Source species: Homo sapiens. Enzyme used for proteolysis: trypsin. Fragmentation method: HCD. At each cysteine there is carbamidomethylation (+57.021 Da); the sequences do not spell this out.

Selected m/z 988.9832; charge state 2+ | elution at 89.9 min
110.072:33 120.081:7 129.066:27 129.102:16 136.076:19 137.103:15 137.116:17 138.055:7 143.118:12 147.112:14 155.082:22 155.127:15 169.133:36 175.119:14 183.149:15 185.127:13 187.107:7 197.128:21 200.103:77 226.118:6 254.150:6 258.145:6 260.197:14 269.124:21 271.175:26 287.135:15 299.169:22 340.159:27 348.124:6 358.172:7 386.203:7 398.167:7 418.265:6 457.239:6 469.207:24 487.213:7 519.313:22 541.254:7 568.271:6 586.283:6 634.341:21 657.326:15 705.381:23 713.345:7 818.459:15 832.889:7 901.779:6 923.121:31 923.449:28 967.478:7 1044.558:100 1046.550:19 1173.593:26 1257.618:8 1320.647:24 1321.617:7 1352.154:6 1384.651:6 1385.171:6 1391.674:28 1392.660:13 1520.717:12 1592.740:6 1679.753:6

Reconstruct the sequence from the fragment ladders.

For the precursor at m/z 988.9832 in charge state 2+, the neutral mass is 1975.952 Da.

Starting from water plus a proton (19.018), the y series reads from the C-terminus:
y1 147.112: +128.094 = K
y2 260.197: +113.085 = L/I
y4 418.265: +158.068 = a gap that may be A + S, or G + T (this step gives no order)
y5 519.313: +101.048 = T
y6 634.341: +115.028 = D
y7 705.381: +71.040 = A
y8 818.459: +113.078 = L/I
y10 1044.558: +226.099 = a gap that may be E + P (this step gives no order)
y11 1173.593: +129.035 = E
y12 1320.647: +147.054 = M(+15.99)
y13 1391.674: +71.027 = A
y14 1520.717: +129.043 = E
Gap between the last y ion and the whole peptide (MH+): 456.24 = residues not identified by this step

Take a proton (1.007) as the start and read the b series from the N-terminus:
b(n) 129.066: +128.059 = a gap that may be Q, or A + G (this step gives no order)
b(n) 200.103: +71.037 = A
b(n) 299.169: +99.066 = V
b(n) 386.203: +87.034 = S
b(n) 457.239: +71.036 = A
b(n) 586.283: +129.044 = E
b(n) 657.326: +71.043 = A

Putting the steps together: [gap 128.059]AVSAEAM(ox)E[gap 226.099]LADT[gap 158.068]LK. This is not a full sequence. Each L may be isoleucine.

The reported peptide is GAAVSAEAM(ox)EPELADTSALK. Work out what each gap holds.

Gap 128.059 -> GA (128.059)
Gap 226.099 -> PE (226.095)
Gap 158.068 -> SA (158.069)
Whole peptide: calculated 1975.941 Da, measured 1975.952.

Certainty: almost certain
Matched peaks: {"b2": 129.07, "y1-H2O": 129.10, "y1": 147.11, "int(LA)": 185.13, "int(VS)": 187.11, "b3": 200.10, "int(AVS)": 258.15, "y2": 260.20, "a4": 271.18, "b4": 299.17, "int(EAM(ox))": 348.12, "b5": 386.20, "y4": 418.27, "b6": 457.24, "y5": 519.31, "b7-H2O": 568.27, "b7": 586.28, "y6": 634.34, "b8": 657.33, "y7": 705.38, "y8": 818.46, "y10": 1044.56, "y11": 1173.59, "y12": 1320.65, "y13": 1391.67, "y14": 1520.72}